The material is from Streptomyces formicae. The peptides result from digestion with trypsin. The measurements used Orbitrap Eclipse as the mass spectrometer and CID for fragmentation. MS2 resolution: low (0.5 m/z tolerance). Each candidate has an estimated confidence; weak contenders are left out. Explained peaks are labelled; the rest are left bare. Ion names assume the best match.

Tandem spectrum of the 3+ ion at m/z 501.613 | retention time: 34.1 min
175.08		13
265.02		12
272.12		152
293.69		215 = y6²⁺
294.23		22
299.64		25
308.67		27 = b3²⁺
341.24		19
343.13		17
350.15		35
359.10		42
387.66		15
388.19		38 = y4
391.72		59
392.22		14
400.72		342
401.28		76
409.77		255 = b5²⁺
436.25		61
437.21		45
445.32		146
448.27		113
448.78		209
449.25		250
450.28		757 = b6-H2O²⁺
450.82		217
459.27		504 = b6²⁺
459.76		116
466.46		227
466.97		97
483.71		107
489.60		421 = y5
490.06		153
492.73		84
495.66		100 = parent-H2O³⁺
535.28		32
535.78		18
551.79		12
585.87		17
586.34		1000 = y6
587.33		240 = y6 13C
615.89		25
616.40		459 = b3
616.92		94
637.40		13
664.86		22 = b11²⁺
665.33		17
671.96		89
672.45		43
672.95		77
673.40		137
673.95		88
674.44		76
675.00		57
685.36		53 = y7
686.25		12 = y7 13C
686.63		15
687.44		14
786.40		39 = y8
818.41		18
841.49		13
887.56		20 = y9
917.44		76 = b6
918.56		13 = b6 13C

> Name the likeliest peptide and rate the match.
[TMTpro]-HSSTTVPTAAAR - 0.99

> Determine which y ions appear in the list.
y4, y5, y6, y7, y8 and y9.

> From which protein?
DUF2470 domain-containing protein (KY5_7792, A0A291QLU8), residues 5 to 16.

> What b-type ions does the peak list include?
b3, b5, b6 and b11.